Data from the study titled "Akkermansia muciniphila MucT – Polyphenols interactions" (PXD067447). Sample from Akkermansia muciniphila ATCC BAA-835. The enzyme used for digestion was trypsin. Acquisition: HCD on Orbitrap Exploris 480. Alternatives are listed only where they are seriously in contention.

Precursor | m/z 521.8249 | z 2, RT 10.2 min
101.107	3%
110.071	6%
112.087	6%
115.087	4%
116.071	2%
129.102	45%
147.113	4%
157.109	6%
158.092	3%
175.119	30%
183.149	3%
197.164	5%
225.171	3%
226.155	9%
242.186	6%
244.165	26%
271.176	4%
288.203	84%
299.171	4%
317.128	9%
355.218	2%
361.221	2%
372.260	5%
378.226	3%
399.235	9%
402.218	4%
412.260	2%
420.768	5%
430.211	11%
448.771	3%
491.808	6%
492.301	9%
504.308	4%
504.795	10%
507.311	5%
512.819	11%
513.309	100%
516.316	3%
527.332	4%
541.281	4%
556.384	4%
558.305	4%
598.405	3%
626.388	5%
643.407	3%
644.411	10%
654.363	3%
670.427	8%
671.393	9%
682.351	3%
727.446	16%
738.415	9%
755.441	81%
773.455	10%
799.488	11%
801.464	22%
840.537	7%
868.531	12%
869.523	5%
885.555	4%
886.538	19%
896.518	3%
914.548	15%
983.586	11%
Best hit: RLEKVEIR - 0.98
Modified residues: none; Calculated monoisotopic mass: 1041.6295 Da; Matched intensity: 59%; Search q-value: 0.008; Protein match: Uncharacterized protein (Amuc_0174, B2ULX4); Measured neutral mass: 1041.635 Da
Fragment annotation:
y1 175.119
y2 288.203
y4 516.316
y5 644.411
y6 773.455
y7 886.538
b3 399.235
b4 527.332
b6 755.441
b6^2 378.226
b7 868.531
y1-H2O 157.109
y1-NH3 158.092
y2-NH3 271.176
y7-NH3 869.523
b6-NH3 738.415
a6 727.446
a7 840.537
parent-H2O^2 512.819
parent-NH3^2 513.309
K immonium 101.107
R-NH3 immonium 112.087